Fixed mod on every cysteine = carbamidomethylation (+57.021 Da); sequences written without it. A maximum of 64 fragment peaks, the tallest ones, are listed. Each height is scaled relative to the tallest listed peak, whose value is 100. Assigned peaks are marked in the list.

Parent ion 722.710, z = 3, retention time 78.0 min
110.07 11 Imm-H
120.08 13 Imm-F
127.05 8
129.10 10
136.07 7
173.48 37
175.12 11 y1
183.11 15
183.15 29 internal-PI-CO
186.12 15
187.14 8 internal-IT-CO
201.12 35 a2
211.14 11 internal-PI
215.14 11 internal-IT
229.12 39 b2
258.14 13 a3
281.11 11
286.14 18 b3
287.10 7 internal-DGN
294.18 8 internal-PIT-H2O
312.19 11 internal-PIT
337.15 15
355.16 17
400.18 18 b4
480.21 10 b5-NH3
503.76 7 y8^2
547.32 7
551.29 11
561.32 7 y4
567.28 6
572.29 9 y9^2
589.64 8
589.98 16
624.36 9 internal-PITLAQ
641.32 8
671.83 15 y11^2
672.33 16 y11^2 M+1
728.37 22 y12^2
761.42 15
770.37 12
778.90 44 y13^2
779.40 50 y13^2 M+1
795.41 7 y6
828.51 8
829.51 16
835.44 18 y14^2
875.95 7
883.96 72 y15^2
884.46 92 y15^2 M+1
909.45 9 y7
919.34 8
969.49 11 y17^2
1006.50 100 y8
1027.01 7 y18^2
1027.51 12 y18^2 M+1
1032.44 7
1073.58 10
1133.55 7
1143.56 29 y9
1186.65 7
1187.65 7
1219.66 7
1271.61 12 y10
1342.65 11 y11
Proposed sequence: LDGNPITLAQHPNSFICLR
Posterior probability: 0.99
Not ruled out: none
Intensity explained: 73%; Bond coverage: 15 of 18; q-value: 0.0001; Protein's organism: Labeo rohita; Precursor neutral mass: 2165.108 Da

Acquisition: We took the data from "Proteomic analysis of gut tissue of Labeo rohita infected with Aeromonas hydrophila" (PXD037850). The biological source of the sample is Labeo rohita. Digestion of the proteins employed trypsin. The peptide ions were fragmented by HCD; the mass spectrometer was Orbitrap Fusion.